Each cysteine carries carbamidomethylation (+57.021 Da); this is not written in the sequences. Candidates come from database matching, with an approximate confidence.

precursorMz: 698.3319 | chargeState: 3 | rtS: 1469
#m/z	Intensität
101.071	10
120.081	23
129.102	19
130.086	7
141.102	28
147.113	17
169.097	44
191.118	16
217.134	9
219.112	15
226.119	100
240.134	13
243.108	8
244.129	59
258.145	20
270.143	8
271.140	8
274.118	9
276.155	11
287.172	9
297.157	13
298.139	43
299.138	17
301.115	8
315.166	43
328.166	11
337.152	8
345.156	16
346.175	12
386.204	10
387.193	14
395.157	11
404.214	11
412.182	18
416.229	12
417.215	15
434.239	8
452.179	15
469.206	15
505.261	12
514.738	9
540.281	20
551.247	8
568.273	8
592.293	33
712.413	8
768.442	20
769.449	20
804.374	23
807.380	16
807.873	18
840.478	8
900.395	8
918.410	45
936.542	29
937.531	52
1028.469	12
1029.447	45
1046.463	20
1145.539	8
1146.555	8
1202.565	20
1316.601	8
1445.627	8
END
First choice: GSVAFPAENGVQNTESTQEK
Estimated probability: 0.90
Also possible: none close
PTMs: none
Formula: C87H137N25O35
Mass error: +1.4 ppm
Share of listed intensity explained: 62%
Bond coverage: 7 of 19
Order taken from the database: G1-V3, F5-E15
Assignments: 101.07 [Q immonium], 120.08 [F immonium], 129.10 [y_1-H2O], 130.09 [y_1-NH3], 141.10 [internal PA-CO], 147.11 [y_1], 169.10 [internal PA], 191.12 [internal AF-CO], 219.11 [internal AF], 226.12 [b_3-H2O], 243.11 [internal QN], 244.13 [b_3], 258.15 [y_2-H2O], 271.14 [internal NGV], 276.16 [y_2], 287.17 [a_4], 297.16 [b_4-H2O], 298.14 [internal PAE], 301.12 [internal ENG], 315.17 [b_4], 386.20 [y_3-H2O], 404.21 [y_3], 412.18 [internal PAEN], 469.21 [internal PAENG], 505.26 [y_4], 568.27 [internal PAENGV], 592.29 [y_5], 804.37 [y_7-H2O], 807.38 [y_15-H2O²⁺], 807.87 [y_15-NH3²⁺], 918.41 [y_8-H2O], 1145.54 [y_10-H2O], 1202.57 [y_11-H2O], 1316.60 [y_12-H2O]

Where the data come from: Experimental condition: run type: standard. Spectra were acquired by HCD fragmentation. Sample: chemically synthesised peptides.